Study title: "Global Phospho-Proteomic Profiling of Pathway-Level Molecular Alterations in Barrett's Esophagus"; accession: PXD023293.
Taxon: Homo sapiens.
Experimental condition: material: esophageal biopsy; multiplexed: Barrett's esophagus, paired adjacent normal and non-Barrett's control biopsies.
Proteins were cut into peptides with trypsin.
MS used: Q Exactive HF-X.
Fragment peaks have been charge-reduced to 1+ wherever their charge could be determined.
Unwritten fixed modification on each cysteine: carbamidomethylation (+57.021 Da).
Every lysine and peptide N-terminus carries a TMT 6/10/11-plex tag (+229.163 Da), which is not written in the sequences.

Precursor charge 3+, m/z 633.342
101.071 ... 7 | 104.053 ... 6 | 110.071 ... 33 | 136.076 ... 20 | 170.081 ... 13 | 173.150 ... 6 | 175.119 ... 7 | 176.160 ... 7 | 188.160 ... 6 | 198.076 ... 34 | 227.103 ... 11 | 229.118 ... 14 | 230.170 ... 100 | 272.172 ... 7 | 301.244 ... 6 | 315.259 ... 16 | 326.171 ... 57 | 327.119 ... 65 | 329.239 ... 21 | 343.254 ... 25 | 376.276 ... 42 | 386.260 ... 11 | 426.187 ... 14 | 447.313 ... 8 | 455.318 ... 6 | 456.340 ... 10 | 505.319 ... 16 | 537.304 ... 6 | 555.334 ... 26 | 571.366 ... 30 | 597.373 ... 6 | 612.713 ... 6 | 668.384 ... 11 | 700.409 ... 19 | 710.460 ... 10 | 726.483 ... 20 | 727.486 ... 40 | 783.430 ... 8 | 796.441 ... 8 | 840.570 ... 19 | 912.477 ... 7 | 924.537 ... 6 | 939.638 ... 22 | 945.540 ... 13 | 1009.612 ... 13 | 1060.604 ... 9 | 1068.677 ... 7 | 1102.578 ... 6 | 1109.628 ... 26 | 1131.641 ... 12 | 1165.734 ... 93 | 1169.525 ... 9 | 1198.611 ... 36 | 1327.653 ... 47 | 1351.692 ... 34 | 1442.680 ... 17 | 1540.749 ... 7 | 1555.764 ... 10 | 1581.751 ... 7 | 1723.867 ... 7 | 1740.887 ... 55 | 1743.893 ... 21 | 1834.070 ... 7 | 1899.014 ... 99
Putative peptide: ILN(+0.98)EMRDQYEK (prob. 0.99)
Elemental formula: C77[13C]8H138N18[15N]2O26S
Theoretical neutral mass: 1897.0021 Da
Share of listed intensity explained: 32%
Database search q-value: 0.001
Stretches of unproven order: M5-D7
Labelled peaks: 101.07 [imm Q]; 104.05 [imm M]; 136.08 [imm Y]; 230.17 [cleaved tag]; 315.26 [a1]; 343.25 [b1]; 376.28 [y1]; 456.34 [b2]; 505.32 [y2]; 571.37 [b3]; 668.38 [y3]; 700.41 [b4]; 796.44 [y4]; 1102.58 [b7]; 1198.61 [y7]; 1327.65 [y8]; 1442.68 [y9]; 1555.76 [y10]